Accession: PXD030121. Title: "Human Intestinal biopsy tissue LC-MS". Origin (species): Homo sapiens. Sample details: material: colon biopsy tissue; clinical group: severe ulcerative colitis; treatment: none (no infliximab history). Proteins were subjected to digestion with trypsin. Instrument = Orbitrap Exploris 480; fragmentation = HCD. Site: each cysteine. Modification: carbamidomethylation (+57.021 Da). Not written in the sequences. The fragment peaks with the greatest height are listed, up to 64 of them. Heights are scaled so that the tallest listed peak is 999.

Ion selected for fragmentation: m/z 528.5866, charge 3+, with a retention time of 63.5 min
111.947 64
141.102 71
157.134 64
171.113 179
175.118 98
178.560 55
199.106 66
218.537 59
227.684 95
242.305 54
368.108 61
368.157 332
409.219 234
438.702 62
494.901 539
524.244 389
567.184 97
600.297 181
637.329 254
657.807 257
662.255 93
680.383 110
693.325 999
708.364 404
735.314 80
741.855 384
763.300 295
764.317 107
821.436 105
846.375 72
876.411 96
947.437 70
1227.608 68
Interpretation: TPADCPVIAIDSFR, carrying a sodium ion in place of a proton (+21.982 Da) at an undetermined site
Confidence: 90%
Protein match: Endoplasmic reticulum resident protein 44 (ERP44, Q9BS26)
Protein positions: 314-327
Neutral mass: 1582.738 Da
Peak annotations: 693.325 is y12²⁺, 494.901 is y13³⁺, 708.364 is y6, 524.244 is y4, 741.855 is y13²⁺, 763.300 is b7, 657.807 is y11²⁺, 637.329 is y5, 409.219 is y3, 171.113 is a2, 821.436 is y7, 175.118 is y1, 567.184 is b5, 662.255 is internal PAD[+21.9819]CPV, 947.437 is b9, 199.106 is b2